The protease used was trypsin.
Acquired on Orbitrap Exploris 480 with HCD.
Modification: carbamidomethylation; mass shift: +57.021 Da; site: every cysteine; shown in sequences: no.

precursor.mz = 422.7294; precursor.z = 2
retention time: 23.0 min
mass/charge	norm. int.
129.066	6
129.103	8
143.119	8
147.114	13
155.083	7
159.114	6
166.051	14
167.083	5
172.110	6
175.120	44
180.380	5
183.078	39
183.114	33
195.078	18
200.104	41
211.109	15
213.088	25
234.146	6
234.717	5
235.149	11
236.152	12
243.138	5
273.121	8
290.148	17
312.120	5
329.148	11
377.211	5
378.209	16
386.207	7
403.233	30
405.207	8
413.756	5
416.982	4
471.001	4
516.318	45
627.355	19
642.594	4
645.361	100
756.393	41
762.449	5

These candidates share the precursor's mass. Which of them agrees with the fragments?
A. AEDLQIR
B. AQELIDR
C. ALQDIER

Answer B: AQELIDR.

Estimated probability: 99%
Marked peaks: {"645.361": "y5", "516.318": "y4", "175.120": "y1", "756.393": "y6-NH3", "200.104": "b2", "183.078": "b2-NH3", "403.233": "y3", "627.355": "y5-H2O", "290.148": "y2", "378.209": "y6-H2O++", "329.148": "b3", "273.121": "y2-NH3", "386.207": "y3-NH3", "172.110": "a2", "312.120": "b3-NH3", "243.138": "internal EL"}